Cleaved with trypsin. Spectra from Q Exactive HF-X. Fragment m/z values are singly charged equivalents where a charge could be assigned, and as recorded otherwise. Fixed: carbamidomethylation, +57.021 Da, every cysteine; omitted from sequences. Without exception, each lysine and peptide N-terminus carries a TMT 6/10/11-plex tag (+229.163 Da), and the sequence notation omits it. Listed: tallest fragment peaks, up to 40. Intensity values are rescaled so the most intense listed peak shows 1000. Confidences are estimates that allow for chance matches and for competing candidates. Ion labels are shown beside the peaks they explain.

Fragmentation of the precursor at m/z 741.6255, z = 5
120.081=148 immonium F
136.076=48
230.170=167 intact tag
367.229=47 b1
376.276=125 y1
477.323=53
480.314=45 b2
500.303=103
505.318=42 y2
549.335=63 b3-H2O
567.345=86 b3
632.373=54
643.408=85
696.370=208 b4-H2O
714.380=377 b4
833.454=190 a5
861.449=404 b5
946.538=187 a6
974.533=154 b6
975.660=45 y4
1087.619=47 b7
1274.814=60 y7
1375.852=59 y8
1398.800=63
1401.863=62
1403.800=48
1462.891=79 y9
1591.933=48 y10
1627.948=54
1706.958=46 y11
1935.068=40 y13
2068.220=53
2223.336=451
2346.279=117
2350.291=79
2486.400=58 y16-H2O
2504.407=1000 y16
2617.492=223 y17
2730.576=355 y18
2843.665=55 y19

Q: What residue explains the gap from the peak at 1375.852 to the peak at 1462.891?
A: That is a gap of 87.039, so it matches serine (S) (residue mass 87.032).

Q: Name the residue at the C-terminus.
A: Lysine (K).

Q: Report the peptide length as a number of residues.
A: Its length is 24 residues.

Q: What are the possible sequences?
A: HLSM[Oxidation]FILLPKDVEDESTGLEKIEK
Est. probability: 99%

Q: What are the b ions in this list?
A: b1, b2, b3, b4, b5, b6 and b7.

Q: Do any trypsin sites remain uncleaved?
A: 2, on the C-terminal side of K10 and K21.